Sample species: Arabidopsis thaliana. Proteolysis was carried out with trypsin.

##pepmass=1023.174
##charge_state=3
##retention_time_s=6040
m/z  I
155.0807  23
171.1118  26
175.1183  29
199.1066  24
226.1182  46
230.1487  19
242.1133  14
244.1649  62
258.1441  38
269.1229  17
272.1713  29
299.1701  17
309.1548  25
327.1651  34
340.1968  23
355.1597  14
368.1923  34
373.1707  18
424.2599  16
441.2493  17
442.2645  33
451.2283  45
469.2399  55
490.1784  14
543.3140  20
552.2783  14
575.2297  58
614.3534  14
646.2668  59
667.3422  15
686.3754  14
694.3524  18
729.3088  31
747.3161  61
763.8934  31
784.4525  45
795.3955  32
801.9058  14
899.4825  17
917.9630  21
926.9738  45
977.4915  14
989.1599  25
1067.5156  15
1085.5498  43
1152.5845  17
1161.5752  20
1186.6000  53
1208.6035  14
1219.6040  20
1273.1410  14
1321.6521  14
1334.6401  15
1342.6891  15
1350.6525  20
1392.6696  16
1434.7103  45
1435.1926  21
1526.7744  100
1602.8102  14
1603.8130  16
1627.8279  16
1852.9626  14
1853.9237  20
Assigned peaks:
int. PG 155.08
int. GL 171.11
int. TP 199.11
int. PGA 226.12
a2 230.15
int. PSG 242.11
y2 244.16
b2 258.14
int. PGGG 269.12
y6-NH3²⁺ 299.17
int. ATPG 327.17
b3-H2O 355.16
int. PGGGV 368.19
b3 373.17
y4-H2O 424.26
y4 442.26
int. PGGGVT 469.24
y5 543.31
b5 575.23
y6 614.35
b6 646.27
b7-H2O 729.31
b7 747.32
y15²⁺ 763.89
y8 784.45
y9 899.48
y19-H2O²⁺ 917.96
y19²⁺ 926.97
y20²⁺ 977.49
y10 1085.55
y25-NH3²⁺ 1152.58
y11 1186.60
y13 1342.69
y15 1526.77
y16 1627.83
y19 1852.96
Rank 1: [Carbamidomethyl]-VTDSDATPGGGVTPGATPSGVTWDGLATPTPK - 40%